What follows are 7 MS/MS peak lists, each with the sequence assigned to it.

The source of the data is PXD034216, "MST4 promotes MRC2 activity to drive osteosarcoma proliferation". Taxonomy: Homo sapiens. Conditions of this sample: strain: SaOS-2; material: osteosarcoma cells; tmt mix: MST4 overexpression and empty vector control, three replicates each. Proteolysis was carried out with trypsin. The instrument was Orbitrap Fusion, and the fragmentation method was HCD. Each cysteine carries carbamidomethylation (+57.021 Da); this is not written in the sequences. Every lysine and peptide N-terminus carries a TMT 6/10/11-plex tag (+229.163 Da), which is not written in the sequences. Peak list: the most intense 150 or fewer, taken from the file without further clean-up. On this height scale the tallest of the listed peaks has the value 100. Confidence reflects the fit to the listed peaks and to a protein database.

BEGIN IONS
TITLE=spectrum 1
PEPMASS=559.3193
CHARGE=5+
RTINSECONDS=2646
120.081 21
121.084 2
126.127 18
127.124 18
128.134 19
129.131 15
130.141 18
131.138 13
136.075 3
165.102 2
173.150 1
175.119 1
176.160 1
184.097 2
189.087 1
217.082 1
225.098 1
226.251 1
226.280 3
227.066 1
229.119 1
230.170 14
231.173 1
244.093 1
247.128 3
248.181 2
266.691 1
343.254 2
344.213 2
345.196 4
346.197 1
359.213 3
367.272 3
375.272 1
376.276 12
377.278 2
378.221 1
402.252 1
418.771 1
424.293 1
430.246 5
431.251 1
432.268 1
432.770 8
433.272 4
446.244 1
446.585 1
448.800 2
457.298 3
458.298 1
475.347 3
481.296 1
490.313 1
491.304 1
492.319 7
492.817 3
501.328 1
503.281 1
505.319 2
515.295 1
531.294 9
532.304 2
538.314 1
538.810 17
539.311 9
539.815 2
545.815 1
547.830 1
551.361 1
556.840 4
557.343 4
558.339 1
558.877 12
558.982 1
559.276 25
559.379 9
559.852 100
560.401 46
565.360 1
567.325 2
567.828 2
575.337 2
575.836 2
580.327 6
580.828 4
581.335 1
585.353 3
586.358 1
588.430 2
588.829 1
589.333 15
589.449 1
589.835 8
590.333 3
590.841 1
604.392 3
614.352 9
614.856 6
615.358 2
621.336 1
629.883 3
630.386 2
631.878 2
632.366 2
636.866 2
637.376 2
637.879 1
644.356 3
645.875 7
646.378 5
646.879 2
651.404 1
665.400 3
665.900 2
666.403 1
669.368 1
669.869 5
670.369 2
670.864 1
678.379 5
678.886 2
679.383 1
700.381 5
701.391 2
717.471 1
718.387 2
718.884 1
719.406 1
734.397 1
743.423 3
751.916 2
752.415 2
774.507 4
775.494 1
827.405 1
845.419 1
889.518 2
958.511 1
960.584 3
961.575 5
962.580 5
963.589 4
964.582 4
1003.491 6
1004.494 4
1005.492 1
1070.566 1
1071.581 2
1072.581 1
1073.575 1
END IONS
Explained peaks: 376.276: y1 +K, 367.272: y2²⁺ +K, 448.800: y3²⁺ +Y, 492.319: y4²⁺ +S, 556.840: y5²⁺ +E, 614.352: y6²⁺ +D, 678.379: y7²⁺ +Q, 751.916: y8²⁺ +F, 432.770: b3²⁺ +KYN, 481.296: b4²⁺ +P, 538.810: b5²⁺ +D, 589.333: b6²⁺ +T, 645.875: b7²⁺ +L, 719.406: b8²⁺ +F, 547.830: y5-H2O²⁺, 669.869: y7-NH3²⁺, 580.327: b6-H2O²⁺, 636.866: b7-H2O²⁺, 189.087: internal DT-CO, 217.082: internal DT, 244.093: internal QD, 120.081: imm(F), 136.075: imm(Y), 230.170: whole tag, 126.127: reporter, 127.124: reporter, 128.134: reporter, 129.131: reporter, 130.141: reporter, 131.138: reporter, 121.084: imm(F)+i, 231.173: whole tag+i, 377.278: y1+i, 433.272: b3²⁺+i, 492.817: y4²⁺+i, 539.311: b5²⁺+i, 539.815: b5²⁺+2i, 557.343: y5²⁺+i, 580.828: b6-H2O²⁺+i, 581.335: b6-H2O²⁺+2i, 589.835: b6²⁺+i, 590.333: b6²⁺+2i, 614.856: y6²⁺+i, 615.358: y6²⁺+2i, 646.378: b7²⁺+i, 646.879: b7²⁺+2i, 670.369: y7-NH3²⁺+i, 678.886: y7²⁺+i, 679.383: y7²⁺+2i, 752.415: y8²⁺+i
Shortlist:
1. KYNPDTLFQDESYKK, probability 99%
Modifications: only the fixed ones
Precursor mass error: +1.2 ppm
Organism: Homo sapiens

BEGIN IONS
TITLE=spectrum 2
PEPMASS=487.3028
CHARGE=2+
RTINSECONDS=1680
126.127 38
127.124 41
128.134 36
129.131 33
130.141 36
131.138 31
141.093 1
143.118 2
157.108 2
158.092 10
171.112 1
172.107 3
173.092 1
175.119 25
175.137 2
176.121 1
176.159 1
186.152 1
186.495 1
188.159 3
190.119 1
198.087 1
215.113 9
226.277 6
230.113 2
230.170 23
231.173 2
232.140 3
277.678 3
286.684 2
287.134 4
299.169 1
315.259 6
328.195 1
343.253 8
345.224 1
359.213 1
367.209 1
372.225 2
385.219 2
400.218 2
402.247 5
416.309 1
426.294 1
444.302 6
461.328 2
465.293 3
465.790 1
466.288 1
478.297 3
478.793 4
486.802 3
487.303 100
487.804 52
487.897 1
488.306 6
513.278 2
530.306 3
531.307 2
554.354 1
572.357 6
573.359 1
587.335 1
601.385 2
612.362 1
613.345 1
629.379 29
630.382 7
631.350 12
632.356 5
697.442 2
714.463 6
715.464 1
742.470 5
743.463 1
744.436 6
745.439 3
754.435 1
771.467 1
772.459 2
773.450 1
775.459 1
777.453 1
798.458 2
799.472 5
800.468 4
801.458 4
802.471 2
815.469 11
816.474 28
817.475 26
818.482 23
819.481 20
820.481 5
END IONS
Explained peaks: 175.119: y1 +R, 232.140: y2 +G, 345.224: y3 +I, 402.247: y4 +G, 530.306: y5 +Q, 631.350: y6 +T, 343.253: b1 +L, 444.302: b2 +T, 572.357: b3 +Q, 629.379: b4 +G, 742.470: b5 +I, 157.108: y1-H2O, 158.092: y1-NH3, 215.113: y2-NH3, 328.195: y3-NH3, 385.219: y4-NH3, 513.278: y5-NH3, 613.345: y6-H2O, 426.294: b2-H2O, 554.354: b3-H2O, 612.362: b4-NH3, 315.259: a1, 416.309: a2, 601.385: a4, 478.297: parent-H2O²⁺, 478.793: parent-NH3²⁺, 487.303: parent²⁺, 143.118: internal GI-CO, 171.112: internal GI, 230.113: internal TQ, 287.134: internal TQG, 299.169: internal QGI, 400.218: internal TQGI, 230.170: whole tag, 126.127: reporter, 127.124: reporter, 128.134: reporter, 129.131: reporter, 130.141: reporter, 131.138: reporter, 176.121: y1+i, 231.173: whole tag+i, 487.804: parent²⁺+i, 488.306: parent²⁺+2i, 531.307: y5+i, 573.359: b3+i, 630.382: b4+i, 632.356: y6+i
Shortlist:
1. LTQGIGR, probability 99%
Modifications: only the fixed ones
Precursor mass error: -0.9 ppm
Organism: Homo sapiens

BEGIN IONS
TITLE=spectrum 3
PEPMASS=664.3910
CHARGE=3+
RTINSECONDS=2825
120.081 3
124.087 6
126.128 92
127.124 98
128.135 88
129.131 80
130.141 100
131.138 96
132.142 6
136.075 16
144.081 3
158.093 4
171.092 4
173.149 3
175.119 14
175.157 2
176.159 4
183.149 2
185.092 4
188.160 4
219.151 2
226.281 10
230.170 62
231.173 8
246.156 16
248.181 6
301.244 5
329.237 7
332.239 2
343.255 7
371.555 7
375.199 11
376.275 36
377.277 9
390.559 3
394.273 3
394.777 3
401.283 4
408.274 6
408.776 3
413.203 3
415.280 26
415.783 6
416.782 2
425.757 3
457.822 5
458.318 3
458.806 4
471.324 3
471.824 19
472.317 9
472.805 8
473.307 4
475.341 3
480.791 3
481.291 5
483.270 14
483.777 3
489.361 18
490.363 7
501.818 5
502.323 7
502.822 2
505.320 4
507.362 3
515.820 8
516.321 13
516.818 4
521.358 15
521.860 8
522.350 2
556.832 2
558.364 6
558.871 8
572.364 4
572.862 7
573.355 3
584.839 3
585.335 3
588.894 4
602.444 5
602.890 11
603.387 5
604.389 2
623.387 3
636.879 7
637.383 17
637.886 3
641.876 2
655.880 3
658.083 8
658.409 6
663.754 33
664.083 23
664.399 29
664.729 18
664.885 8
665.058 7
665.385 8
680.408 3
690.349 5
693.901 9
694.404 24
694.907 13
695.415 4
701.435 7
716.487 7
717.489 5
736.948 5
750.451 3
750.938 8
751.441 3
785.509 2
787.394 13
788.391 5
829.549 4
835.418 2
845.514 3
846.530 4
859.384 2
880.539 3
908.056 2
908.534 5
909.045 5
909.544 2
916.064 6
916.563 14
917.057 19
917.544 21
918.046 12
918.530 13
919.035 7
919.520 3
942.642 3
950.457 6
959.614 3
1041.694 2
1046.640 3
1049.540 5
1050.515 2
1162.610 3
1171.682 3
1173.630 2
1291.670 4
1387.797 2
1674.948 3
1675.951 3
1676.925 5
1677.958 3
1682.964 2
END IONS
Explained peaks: 175.119: y1 +R, 246.156: y2 +A, 375.199: y3 +E, 690.349: y6 +SID, 787.394: y7 +P, 950.457: y8 +Y, 1162.610: y10 +IV, 343.255: b1 +L, 829.549: b3 +KE, 415.280: b3²⁺, 942.642: b4 +I, 471.824: b4²⁺, 521.358: b5²⁺ +V, 602.890: b6²⁺ +Y, 158.093: y1-NH3, 413.203: internal PSID, 136.075: imm(Y), 230.170: whole tag, 126.128: reporter, 127.124: reporter, 128.135: reporter, 129.131: reporter, 130.141: reporter, 131.138: reporter, 132.142: reporter+i, 231.173: whole tag+i, 415.783: b3²⁺+i, 521.860: b5²⁺+i, 603.387: b6²⁺+i, 788.391: y7+i
Shortlist:
1. LKEIVYPSIDEAR, probability 99%
Modifications: only the fixed ones
Precursor mass error: +0.4 ppm
Organism: Homo sapiens

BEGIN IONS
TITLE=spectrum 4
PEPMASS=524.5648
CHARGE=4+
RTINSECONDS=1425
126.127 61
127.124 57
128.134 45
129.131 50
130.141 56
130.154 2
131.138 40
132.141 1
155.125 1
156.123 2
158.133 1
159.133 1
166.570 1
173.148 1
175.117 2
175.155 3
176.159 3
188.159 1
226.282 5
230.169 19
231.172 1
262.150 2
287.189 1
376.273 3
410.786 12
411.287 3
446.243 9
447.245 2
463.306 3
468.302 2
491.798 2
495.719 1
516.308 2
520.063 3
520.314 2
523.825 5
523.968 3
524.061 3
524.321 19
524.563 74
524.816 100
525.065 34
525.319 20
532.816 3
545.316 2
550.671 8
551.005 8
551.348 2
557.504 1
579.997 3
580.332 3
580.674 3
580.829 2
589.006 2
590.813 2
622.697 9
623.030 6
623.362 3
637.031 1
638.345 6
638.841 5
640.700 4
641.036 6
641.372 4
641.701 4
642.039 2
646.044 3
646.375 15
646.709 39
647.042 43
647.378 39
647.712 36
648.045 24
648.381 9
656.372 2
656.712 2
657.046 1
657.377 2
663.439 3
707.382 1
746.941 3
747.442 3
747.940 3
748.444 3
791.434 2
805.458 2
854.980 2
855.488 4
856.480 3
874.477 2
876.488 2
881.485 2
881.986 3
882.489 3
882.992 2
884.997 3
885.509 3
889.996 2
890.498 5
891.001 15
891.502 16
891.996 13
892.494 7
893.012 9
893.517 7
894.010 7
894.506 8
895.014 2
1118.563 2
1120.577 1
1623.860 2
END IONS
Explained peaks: 376.273: y1 +K, 463.306: y2 +S, 410.786: y3²⁺ +K, 468.302: y4²⁺ +D, 532.816: y5²⁺ +E, 550.671: y8³⁺ +VKE, 589.006: y9³⁺ +D, 446.243: b2 +TD, 545.316: b3 +V, 516.308: b5²⁺ +KE, 638.345: b7²⁺ +ED, 520.063: parent-H2O⁴⁺, 520.314: parent-NH3⁴⁺, 524.563: parent⁴⁺, 230.169: whole tag, 126.127: reporter, 127.124: reporter, 128.134: reporter, 129.131: reporter, 130.141: reporter, 131.138: reporter, 132.141: reporter+i, 231.172: whole tag+i, 411.287: y3²⁺+i, 447.245: b2+i, 524.816: parent⁴⁺+i, 525.065: parent⁴⁺+2i, 525.319: parent⁴⁺+3i, 551.005: y8³⁺+i, 638.841: b7²⁺+i
Shortlist:
1. TDVKEEDKSK, probability 99%
Modifications: only the fixed ones
Precursor mass error: -2.0 ppm
Organism: Homo sapiens

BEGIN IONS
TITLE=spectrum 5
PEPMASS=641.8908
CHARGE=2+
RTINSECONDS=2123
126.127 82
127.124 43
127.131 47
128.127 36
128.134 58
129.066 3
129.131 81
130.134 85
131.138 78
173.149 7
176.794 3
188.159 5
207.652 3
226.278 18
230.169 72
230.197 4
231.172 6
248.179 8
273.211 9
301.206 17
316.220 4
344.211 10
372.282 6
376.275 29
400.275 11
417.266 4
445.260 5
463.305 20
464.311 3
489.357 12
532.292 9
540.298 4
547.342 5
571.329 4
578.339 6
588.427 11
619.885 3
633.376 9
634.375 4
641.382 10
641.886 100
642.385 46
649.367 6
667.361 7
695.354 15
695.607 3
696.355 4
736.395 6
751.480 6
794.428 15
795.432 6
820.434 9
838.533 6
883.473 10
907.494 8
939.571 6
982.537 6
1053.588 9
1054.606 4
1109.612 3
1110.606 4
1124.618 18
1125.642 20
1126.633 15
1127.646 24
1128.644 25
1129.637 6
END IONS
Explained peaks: 376.275: y1 +K, 489.357: y2 +L, 588.427: y3 +V, 751.480: y4 +Y, 838.533: y5 +S, 939.571: y6 +T, 344.211: b1 +N, 445.260: b2 +T, 532.292: b3 +S, 695.354: b4 +Y, 794.428: b5 +V, 907.494: b6 +L, 316.220: a1, 417.266: a2, 667.361: a4, 633.376: parent-NH3²⁺, 230.169: whole tag, 126.127: reporter, 127.124: reporter, 127.131: reporter, 128.127: reporter, 128.134: reporter, 129.131: reporter, 130.134: reporter, 131.138: reporter, 231.172: whole tag+i, 696.355: b4+i, 795.432: b5+i
Shortlist:
1. NTSYVLK, probability 99%
Modifications: only the fixed ones
Precursor mass error: -2.2 ppm
Organism: Homo sapiens

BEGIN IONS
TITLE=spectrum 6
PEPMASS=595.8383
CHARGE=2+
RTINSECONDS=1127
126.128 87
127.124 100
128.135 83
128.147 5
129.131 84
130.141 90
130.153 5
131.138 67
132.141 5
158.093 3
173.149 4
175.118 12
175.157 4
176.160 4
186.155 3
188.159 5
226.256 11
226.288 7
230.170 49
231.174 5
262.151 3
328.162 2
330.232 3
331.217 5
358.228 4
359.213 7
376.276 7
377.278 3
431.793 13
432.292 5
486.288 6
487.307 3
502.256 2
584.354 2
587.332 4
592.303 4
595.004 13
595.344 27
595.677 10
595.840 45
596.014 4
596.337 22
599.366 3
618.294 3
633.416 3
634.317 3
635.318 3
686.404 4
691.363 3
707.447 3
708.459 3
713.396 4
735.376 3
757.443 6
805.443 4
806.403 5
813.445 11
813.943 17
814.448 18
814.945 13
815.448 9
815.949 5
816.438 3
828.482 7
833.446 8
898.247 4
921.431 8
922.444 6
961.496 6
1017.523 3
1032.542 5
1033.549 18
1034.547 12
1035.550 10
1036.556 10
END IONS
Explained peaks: 175.118: y1 +R, 262.151: y2 +S, 592.303: y6, 833.446: y8 +QL, 358.228: b1 +Q, 486.288: b2 +Q, 599.366: b3 +L, 686.404: b4 +S, 757.443: b5 +A, 828.482: b6 +A, 158.093: y1-NH3, 330.232: a1, 587.332: parent-NH3²⁺, 595.840: parent²⁺, 230.170: whole tag, 126.128: reporter, 127.124: reporter, 128.135: reporter, 129.131: reporter, 130.141: reporter, 131.138: reporter, 132.141: reporter+i, 231.174: whole tag+i, 596.337: parent²⁺+i
Shortlist:
1. QQLSAATSR, probability 99%
Modifications: only the fixed ones
Precursor mass error: +0.2 ppm
Organism: Homo sapiens

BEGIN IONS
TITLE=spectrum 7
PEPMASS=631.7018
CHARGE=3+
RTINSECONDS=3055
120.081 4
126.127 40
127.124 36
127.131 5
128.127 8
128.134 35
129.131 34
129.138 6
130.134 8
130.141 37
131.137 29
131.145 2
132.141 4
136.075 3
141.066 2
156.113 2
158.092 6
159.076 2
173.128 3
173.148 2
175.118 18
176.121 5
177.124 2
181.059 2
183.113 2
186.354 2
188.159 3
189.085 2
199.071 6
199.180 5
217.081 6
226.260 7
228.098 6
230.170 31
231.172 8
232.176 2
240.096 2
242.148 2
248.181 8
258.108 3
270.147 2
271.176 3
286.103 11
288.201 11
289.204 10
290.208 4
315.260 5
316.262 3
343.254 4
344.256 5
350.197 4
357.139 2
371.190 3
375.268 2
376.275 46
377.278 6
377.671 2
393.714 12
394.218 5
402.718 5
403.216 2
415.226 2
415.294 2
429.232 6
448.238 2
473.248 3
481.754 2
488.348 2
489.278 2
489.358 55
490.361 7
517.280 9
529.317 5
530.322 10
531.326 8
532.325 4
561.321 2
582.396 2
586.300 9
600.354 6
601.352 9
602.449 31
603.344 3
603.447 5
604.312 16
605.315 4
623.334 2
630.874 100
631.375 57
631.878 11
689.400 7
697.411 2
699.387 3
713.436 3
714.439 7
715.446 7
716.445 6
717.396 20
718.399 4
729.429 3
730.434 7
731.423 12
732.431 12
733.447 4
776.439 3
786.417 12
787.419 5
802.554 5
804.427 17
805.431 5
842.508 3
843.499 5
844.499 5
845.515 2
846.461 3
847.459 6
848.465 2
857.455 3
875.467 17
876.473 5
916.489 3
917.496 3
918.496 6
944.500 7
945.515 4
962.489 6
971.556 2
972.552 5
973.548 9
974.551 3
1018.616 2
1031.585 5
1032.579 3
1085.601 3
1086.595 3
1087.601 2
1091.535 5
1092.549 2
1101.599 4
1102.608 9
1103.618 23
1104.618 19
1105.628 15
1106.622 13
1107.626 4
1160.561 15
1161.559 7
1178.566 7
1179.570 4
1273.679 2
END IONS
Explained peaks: 376.275: y1 +K, 489.358: y2 +L, 602.449: y3 +I, 802.554: y5 +SL, 1018.616: y7 +SE, 517.280: b3 +GTE, 604.312: b4 +S, 717.396: b5 +L, 804.427: b6 +S, 875.467: b7 +A, 962.489: b8 +S, 1091.535: b9 +E, 1178.566: b10 +S, 586.300: b4-H2O, 699.387: b5-H2O, 786.417: b6-H2O, 857.455: b7-H2O, 944.500: b8-H2O, 1160.561: b10-H2O, 489.278: a3, 689.400: a5, 141.066: internal SA-H2O, 159.076: internal SA, 189.085: internal ES-CO, 199.071: internal ES-H2O, 217.081: internal ES, 230.170: whole tag, 126.127: reporter, 127.124: reporter, 127.131: reporter, 128.127: reporter, 128.134: reporter, 129.131: reporter, 129.138: reporter, 130.134: reporter, 130.141: reporter, 131.137: reporter, 131.145: reporter, 132.141: reporter+i, 231.172: whole tag+i, 232.176: whole tag+2i, 377.278: y1+i, 490.361: y2+i, 603.447: y3+i, 605.315: b4+i, 718.399: b5+i, 787.419: b6-H2O+i, 805.431: b6+i, 876.473: b7+i, 1161.559: b10-H2O+i, 1179.570: b10+i
Shortlist:
1. GTESLSASESLILK, probability 99%
Modifications: only the fixed ones
Precursor mass error: -1.9 ppm
Organism: Homo sapiens